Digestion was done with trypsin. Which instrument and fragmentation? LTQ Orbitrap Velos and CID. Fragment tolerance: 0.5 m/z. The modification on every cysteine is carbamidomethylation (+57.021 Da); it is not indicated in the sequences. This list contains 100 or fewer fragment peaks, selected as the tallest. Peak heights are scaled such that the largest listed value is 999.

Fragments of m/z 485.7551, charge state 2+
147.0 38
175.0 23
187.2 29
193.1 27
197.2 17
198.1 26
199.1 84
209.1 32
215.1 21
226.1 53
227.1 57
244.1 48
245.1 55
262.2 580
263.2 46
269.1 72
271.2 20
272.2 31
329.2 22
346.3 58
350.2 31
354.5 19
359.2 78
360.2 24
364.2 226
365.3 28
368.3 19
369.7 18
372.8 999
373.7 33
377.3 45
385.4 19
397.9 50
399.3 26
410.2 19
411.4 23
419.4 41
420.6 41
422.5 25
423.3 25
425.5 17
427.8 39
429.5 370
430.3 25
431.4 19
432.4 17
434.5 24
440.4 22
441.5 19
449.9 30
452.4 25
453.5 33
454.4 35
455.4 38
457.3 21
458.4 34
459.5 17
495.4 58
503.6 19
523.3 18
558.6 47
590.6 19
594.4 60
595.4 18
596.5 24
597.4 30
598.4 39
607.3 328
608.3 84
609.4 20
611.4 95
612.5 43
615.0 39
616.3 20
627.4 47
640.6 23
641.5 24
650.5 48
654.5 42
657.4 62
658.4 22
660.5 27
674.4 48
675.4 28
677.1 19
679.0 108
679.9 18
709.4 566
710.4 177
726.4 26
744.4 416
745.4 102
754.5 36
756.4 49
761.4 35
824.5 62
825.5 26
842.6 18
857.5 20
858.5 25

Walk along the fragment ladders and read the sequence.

The precursor sits at m/z 485.7551 with charge 2+, so the neutral mass is 969.496 Da.

Reading from the C-terminal end, the y series starts at water plus a proton (19.018):
y2 262.2: +243.2 = possibly D + K/Q, or E + N, or G + W, or R + S
y3 377.3: +115.1 = D
y5 607.3: +230.0 = possibly D + D, or E + T, or M + V
y6 744.4: +137.1 = H
Final y -> MH+: 226.1 = possibly E + P, or L/I + L/I

From the N-terminus, the b series, with one proton (1.007) as its origin:
b2 227.1: +226.1 = possibly E + P, or L/I + L/I
b3 364.2: +137.1 = H
b4 495.4: +131.2 = M
b5 594.4: +99.0 = V
b6 709.4: +115.0 = D
b7 824.5: +115.1 = D
Gap from the last b ion to MH+ - H2O: 128.0 = K/Q

These steps get as far as <226.1>HMVDD(K/Q), leaving the gaps open.

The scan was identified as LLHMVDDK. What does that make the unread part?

The gap of 226.1 is LL, calculated 226.168.
Peptide mass: 969.495 Da (calculated).

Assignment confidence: 99%
Interpreted peaks: 199.1 = a2; 209.1 = b2-H2O; 227.1 = b2; 244.1 = y2-H2O; 245.1 = y2-NH3; 262.2 = y2; 346.3 = b3-H2O; 359.2 = y3-H2O; 364.2 = b3; 365.3 = b3 iso1; 372.8 = y6 2+; 377.3 = y3; 429.5 = y7 2+; 495.4 = b4; 594.4 = b5; 595.4 = b5 iso1; 607.3 = y5; 608.3 = y5 iso1; 709.4 = b6; 710.4 = b6 iso1; 744.4 = y6; 745.4 = y6 iso1; 824.5 = b7; 825.5 = b7 iso1